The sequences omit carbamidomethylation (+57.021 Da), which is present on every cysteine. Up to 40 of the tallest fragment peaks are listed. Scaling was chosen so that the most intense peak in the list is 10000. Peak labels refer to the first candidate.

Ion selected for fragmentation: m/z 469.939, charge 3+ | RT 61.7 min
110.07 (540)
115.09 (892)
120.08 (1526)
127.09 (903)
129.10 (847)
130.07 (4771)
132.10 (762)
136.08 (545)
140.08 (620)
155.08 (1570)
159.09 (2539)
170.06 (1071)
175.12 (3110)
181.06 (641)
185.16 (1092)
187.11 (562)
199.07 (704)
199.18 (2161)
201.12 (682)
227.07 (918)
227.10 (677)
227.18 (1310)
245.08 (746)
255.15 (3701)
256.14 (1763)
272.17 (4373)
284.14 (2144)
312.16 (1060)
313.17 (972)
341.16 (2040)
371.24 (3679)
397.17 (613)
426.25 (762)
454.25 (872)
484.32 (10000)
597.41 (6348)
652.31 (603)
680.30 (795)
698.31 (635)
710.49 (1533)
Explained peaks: 175.12 -> y1 +R, 272.17 -> y2 +P, 371.24 -> y3 +V, 484.32 -> y4 +L, 597.41 -> y5 +I, 710.49 -> y6 +L, 245.08 -> b2 +ED, 698.31 -> b6, 255.15 -> y2-NH3, 227.07 -> b2-H2O, 397.17 -> b4-H2O, 680.30 -> b6-H2O, 127.09 -> internal GP-CO, 155.08 -> internal GP, 199.18 -> internal LI-CO, 227.18 -> internal LI, 256.14 -> internal PW-CO, 284.14 -> internal PW, 341.16 -> internal GPW, 454.25 -> internal IGPW, 159.09 -> W immonium
ID: EDIGPWLILVPR [99%]
Theoretical neutral mass: 1406.7922 Da
Intensity explained: 73%
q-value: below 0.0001
Protein match: HIT domain-containing protein (VSAL_I2174, B6EII9)
Location: 29-40
Neutral mass: 1406.795 Da

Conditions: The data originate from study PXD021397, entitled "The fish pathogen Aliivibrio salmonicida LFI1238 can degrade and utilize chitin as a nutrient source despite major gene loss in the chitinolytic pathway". The specimen is from Aliivibrio salmonicida LFI1238. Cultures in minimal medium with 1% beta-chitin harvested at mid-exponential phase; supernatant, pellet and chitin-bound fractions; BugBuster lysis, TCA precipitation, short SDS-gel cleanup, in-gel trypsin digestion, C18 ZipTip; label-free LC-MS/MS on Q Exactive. Protein digestion was performed with trypsin. Precursors were fragmented using HCD; instrument: Q Exactive.